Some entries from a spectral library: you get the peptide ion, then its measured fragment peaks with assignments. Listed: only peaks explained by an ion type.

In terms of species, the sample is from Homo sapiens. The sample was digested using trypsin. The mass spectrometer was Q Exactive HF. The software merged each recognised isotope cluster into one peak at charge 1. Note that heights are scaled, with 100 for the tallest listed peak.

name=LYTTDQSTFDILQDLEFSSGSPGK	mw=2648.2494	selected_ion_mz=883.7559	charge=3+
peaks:
> 147.113 15 <y_1>
> 185.092 8 <internal-SP>
> 201.124 18 <internal-DI-CO>
> 204.134 23 <y_2>
> 229.118 16 <internal-DI>
> 242.149 10 <internal-LQ>
> 244.092 21 <internal-DQ>
> 249.160 23 <a_2>
> 277.154 14 <b_2>
> 283.176 10 <y_3-H2O>
> 301.187 100 <y_3>
> 342.203 22 <internal-DIL>
> 357.176 19 <internal-LQD>
> 364.150 8 <internal-TFD>
> 388.220 19 <y_4>
> 445.241 10 <y_5>
> 532.273 17 <y_6>
> 619.306 33 <y_7>
> 704.323 9 <b_6-H2O>
> 722.335 8 <b_6>
> 748.368 8 <y_8-H2O>
> 766.372 37 <y_8>
> 895.406 30 <y_9>
> 1008.491 14 <y_10>
> 1123.537 20 <y_11>
> 1172.507 24 <b_10>
> 1234.563 9 <y_12-NH3>
Match probability: 0.99

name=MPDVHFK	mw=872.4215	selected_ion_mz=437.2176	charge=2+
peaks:
> 147.113 13 <y_1>
> 294.181 26 <y_2>
> 312.155 9 <internal-PDV>
> 352.161 22 <internal-DVH>
> 384.205 9 <internal-VHF>
> 431.241 35 <y_3>
> 449.214 40 <internal-PDVH>
> 499.228 7 <internal-DVHF>
> 530.308 34 <y_4>
> 596.282 21 <internal-PDVHF>
> 645.334 42 <y_5>
> 724.374 6 <y_6-H2O>
> 742.388 100 <y_6>
Match probability: 0.99